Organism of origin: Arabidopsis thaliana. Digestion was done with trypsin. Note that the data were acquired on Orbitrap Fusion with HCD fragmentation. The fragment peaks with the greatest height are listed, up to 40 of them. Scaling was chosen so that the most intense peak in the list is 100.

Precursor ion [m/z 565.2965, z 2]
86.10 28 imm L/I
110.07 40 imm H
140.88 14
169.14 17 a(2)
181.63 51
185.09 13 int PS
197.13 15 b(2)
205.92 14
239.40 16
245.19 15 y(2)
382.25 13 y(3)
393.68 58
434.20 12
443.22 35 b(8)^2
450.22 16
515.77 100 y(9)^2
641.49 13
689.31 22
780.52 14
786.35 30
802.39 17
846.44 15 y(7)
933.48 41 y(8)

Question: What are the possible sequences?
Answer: {"VPSESTFHIL": "99%"}

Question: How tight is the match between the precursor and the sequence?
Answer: Expected m/z 565.2980; deviation -2.7 ppm.

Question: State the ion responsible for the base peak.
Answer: The ion y(9)^2 accounts for m/z 515.77: the last 9 residues (PSESTFHIL), charge 2+.

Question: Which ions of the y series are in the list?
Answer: y2, y3, y7, y8 and y9.